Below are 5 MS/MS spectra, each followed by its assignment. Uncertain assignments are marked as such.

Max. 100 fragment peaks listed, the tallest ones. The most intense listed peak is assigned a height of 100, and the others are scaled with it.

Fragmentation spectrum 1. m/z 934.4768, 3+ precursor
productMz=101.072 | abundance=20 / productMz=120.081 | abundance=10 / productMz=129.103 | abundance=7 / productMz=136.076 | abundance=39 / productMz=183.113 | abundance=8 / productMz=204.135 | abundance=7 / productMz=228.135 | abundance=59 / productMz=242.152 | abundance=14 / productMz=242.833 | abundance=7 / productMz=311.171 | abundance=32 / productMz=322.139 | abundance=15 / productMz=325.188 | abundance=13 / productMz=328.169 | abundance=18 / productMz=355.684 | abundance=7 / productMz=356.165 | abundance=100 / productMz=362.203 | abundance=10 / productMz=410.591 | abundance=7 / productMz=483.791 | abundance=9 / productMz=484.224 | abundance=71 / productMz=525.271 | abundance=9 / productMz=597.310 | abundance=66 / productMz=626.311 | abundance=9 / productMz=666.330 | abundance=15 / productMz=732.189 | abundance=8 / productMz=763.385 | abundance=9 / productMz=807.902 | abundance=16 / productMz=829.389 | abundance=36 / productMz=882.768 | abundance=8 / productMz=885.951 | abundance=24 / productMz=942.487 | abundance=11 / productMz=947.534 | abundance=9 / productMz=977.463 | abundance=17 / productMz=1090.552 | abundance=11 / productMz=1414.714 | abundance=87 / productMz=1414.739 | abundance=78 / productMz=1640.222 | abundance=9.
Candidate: C[Pyro-carbamidomethyl]LVQLSYAIGVAEPLNIHVDTYGTGK (0.70)
Annotation: 101.072 -> imm Q | 129.103 -> y1-H2O | 136.076 -> imm Y | 204.135 -> y2 | 228.135 -> int(VQ) | 322.139 -> int(SYA) | 325.188 -> int(PLN) | 328.169 -> a3 | 356.165 -> b3 | 362.203 -> y4 | 484.224 -> b4 | 525.271 -> y5 | 597.310 -> b5 | 626.311 -> y6 | 666.330 -> b6-H2O | 763.385 -> y14-H2O^2 | 807.902 -> y15^2 | 829.389 -> b7-H2O | 885.951 -> y17^2 | 942.487 -> y18^2 | 977.463 -> y9 | 1090.552 -> y10 | 1414.739 -> y13

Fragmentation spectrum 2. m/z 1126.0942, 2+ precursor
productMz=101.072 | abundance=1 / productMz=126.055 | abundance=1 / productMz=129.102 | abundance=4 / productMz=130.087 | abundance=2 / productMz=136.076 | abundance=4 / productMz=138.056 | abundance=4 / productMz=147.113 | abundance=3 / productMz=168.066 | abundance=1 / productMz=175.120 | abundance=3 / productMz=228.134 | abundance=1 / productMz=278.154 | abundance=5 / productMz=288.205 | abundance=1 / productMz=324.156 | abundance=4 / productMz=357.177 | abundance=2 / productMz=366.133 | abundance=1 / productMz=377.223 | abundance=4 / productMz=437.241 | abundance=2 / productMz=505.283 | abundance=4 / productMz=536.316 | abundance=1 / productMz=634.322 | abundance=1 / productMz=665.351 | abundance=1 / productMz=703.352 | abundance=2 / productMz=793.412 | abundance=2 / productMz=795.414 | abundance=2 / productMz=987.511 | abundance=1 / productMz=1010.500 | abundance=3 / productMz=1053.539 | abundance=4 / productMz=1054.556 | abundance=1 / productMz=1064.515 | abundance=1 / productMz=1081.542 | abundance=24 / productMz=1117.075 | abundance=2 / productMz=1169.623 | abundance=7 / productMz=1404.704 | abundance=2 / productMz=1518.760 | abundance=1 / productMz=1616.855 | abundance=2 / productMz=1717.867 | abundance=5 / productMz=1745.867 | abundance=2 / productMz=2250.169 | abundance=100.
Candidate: RGGYFTLTNAPPELVEQVMK picked at isotope +1 (0.90)
Annotation: 101.072 -> imm Q | 129.102 -> y1-H2O | 130.087 -> y1-NH3 | 136.076 -> imm Y | 147.113 -> y1 | 278.154 -> y2 | 324.156 -> int(PPE) | 357.177 -> int(VEQ) | 377.223 -> y3 | 437.241 -> int(PPEL) | 505.283 -> y4 | 634.322 -> y5 | 665.351 -> int(PPELVE) | 795.414 -> b7 | 1010.500 -> b9 | 1054.556 -> y9-H2O | 1064.515 -> b10-NH3 | 1081.542 -> b10 | 1117.075 -> p-NH3^2 | 1169.623 -> y10 | 1404.704 -> b13 | 1616.855 -> b15 | 1745.867 -> b16 | 2250.169 -> p

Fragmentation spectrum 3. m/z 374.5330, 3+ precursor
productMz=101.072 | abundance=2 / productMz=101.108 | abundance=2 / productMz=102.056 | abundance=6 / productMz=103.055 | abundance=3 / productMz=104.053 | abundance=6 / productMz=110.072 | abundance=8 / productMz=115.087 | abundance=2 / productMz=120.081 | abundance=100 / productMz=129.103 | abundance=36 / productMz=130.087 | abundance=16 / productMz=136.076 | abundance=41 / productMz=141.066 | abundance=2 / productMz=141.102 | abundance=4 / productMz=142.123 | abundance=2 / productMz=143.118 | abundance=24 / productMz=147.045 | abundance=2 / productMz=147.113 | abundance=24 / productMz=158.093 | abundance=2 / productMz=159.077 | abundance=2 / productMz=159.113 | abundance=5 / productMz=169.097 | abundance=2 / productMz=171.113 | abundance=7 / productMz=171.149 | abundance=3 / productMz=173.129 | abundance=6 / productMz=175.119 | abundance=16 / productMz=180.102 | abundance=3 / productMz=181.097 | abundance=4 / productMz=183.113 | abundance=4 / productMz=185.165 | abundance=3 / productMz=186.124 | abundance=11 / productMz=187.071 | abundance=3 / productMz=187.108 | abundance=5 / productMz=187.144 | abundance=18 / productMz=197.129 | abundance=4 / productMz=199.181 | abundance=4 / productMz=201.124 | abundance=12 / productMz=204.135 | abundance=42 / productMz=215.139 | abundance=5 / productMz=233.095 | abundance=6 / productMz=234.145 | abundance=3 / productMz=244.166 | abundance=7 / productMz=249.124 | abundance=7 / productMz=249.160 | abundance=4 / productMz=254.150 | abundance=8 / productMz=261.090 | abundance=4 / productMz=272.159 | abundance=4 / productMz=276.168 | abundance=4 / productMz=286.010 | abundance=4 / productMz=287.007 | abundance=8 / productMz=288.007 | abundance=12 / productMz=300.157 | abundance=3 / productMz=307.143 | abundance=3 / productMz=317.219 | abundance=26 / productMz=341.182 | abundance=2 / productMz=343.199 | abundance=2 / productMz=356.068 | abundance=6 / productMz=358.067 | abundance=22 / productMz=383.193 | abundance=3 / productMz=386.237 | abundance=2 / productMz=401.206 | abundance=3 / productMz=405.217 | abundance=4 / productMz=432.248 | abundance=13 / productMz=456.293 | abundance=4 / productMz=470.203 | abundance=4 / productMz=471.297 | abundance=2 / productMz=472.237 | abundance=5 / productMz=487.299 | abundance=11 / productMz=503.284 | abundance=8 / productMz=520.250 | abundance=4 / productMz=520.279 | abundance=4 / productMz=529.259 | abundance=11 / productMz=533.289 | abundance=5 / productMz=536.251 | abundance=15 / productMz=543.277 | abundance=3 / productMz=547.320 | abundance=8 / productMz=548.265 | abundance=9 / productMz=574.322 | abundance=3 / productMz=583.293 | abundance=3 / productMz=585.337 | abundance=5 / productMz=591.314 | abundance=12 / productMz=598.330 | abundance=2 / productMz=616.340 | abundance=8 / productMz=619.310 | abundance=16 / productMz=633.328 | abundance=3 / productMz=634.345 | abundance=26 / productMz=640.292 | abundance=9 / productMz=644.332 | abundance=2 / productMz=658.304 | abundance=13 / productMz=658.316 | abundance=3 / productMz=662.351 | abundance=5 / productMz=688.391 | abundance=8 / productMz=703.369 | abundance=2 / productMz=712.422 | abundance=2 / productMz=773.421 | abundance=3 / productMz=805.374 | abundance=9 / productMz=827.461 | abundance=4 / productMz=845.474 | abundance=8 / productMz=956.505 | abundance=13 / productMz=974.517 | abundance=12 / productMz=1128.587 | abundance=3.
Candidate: FEKE[Methyl]AADIGK (0.45); alternatively FEK[Methyl]EAADIGK (0.40)
Annotation under the best match: 101.108 -> imm K | 102.056 -> imm E | 120.081 -> imm F | 129.103 -> y1-H2O | 130.087 -> y1-NH3 | 147.113 -> y1 | 159.113 -> y3^2 | 186.124 -> y2-H2O | 187.108 -> y2-NH3 | 204.135 -> y2 | 249.124 -> a2 | 300.157 -> int(ADI) | 317.219 -> y3 | 343.199 -> int(KE[Methyl]A) | 383.193 -> int(EKE[Methyl]-H2O) | 401.206 -> int(EKE[Methyl]) | 405.217 -> b3 | 432.248 -> y4 | 503.284 -> y5 | 574.322 -> y6 | 591.314 -> a5 | 619.310 -> b5 | 805.374 -> b7 | 827.461 -> y8-H2O | 845.474 -> y8 | 956.505 -> y9-H2O | 974.517 -> y9

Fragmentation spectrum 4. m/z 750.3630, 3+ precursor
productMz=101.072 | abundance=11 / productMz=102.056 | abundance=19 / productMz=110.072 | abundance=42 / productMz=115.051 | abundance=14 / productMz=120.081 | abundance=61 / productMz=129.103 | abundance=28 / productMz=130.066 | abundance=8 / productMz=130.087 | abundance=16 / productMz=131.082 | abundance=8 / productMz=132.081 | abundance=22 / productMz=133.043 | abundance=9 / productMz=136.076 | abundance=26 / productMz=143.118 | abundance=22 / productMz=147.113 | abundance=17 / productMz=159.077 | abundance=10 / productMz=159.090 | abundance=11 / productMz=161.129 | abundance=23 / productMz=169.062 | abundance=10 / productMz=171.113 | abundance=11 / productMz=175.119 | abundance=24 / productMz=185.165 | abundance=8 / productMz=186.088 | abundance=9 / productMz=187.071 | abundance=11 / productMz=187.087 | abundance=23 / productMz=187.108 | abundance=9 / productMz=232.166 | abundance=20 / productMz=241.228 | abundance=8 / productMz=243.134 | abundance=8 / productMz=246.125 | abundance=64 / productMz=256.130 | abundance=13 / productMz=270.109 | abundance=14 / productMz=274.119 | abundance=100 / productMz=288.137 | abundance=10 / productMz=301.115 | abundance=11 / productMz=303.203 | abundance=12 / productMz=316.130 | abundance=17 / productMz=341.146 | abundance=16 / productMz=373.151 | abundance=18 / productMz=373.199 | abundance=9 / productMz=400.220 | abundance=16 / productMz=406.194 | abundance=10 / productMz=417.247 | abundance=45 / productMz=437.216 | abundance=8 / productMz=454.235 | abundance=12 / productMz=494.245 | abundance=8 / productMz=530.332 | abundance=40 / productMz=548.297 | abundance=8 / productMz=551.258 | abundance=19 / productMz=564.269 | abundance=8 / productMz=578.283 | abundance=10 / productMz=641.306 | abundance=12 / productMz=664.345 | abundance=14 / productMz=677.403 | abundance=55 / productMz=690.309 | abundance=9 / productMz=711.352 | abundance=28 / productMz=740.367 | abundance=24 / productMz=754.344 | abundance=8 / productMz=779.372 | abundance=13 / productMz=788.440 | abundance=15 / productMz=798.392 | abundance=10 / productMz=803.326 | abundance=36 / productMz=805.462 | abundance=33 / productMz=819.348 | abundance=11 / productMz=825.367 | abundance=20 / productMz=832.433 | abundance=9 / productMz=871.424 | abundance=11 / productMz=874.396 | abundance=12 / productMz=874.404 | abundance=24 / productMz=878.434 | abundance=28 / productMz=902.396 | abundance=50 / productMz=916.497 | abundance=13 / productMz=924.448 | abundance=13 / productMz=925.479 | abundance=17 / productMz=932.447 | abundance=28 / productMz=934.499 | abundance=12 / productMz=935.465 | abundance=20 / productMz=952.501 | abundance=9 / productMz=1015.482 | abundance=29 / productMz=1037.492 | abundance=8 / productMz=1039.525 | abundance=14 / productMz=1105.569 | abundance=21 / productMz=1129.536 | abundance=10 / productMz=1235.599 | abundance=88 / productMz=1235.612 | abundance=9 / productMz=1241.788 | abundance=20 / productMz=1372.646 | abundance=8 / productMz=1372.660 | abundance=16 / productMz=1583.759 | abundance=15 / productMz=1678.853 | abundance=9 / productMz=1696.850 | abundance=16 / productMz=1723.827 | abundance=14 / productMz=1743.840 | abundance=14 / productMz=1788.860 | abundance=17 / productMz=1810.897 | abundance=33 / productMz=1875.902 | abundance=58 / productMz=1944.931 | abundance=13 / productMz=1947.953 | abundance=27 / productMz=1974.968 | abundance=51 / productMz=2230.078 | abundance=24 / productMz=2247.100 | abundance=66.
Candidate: SWVSSVVMHPTGTMVATASGDK picked at isotope +1 (0.85)
Annotation: 110.072 -> imm H | 129.103 -> y1-H2O | 130.087 -> y1-NH3 | 147.113 -> y1 | 159.090 -> imm W | 246.125 -> a2 | 256.130 -> int(PTG) | 274.119 -> b2 | 406.194 -> y4 | 578.283 -> y6 | 1037.492 -> y11 | 1235.599 -> y13 | 1372.646 -> y14 | 1788.860 -> y18 | 1875.902 -> y19 | 1974.968 -> y20

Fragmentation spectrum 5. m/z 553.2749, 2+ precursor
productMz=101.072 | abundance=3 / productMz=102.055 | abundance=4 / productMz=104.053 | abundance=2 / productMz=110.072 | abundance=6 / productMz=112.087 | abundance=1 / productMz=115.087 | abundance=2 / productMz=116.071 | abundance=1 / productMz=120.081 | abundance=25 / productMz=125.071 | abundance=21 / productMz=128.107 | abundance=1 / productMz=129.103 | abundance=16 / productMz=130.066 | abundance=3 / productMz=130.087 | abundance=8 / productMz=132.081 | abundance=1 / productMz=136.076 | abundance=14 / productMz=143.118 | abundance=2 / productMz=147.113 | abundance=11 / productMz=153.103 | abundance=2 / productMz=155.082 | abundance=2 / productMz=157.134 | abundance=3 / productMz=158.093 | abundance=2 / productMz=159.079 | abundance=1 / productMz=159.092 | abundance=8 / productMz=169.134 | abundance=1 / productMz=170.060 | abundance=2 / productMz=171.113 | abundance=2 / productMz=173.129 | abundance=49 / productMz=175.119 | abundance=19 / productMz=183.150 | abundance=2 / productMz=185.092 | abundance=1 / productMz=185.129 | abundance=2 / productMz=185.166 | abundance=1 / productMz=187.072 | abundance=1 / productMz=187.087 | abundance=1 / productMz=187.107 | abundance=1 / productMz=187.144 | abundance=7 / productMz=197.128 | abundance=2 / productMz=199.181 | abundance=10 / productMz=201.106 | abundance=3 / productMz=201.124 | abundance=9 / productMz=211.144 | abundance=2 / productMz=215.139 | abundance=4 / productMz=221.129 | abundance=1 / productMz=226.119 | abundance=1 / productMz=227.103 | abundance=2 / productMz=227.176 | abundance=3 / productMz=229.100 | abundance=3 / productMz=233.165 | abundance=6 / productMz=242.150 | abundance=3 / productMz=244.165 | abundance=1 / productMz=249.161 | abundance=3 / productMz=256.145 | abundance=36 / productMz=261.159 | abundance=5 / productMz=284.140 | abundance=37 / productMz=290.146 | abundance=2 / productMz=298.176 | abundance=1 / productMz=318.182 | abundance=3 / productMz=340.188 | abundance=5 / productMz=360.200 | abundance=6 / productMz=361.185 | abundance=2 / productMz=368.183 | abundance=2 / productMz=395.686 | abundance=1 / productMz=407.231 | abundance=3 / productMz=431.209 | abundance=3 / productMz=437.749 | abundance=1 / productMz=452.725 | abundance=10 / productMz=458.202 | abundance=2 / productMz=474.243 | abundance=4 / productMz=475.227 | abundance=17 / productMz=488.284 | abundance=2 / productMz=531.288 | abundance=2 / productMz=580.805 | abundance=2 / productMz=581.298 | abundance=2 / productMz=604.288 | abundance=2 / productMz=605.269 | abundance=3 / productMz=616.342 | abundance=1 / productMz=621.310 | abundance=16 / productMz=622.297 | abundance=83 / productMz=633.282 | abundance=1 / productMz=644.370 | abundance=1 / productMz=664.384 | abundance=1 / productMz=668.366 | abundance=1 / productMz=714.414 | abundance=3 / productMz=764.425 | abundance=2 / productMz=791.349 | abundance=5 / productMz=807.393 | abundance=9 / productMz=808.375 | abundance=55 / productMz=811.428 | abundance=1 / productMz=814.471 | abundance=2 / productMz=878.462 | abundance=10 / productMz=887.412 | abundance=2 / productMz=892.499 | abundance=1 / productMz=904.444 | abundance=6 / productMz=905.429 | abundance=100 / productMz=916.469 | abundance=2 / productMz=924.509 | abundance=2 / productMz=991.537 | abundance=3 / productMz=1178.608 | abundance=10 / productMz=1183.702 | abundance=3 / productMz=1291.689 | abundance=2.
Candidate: SLPWFNAN[Deamidated]R (0.95); alternatively SLPWFN[Deamidated]ANR (0.05)
Annotation under the best match: 112.087 -> imm R-NH3 | 120.081 -> imm F | 158.093 -> y1-NH3 | 159.092 -> imm W | 173.129 -> a2 | 175.119 -> y1 | 183.150 -> int(LP-CO) | 187.072 -> int(AN[Deamidated]) | 201.124 -> b2 | 211.144 -> int(LP) | 256.145 -> int(PW-CO) | 284.140 -> int(PW) | 290.146 -> y2 | 298.176 -> b3 | 361.185 -> y3 | 431.209 -> int(PWF) | 458.202 -> y4-NH3 | 475.227 -> y4 | 605.269 -> y5-NH3 | 622.297 -> y5 | 791.349 -> y6-NH3 | 808.375 -> y6 | 905.429 -> y7

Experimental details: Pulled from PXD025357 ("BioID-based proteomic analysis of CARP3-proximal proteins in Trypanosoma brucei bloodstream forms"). Species sampled: Trypanosoma brucei. Proteolysis: trypsin. Spectra were acquired on Q Exactive. Peaks come from MaxQuant's processed lists, in which most multiply charged fragments are given as 1+.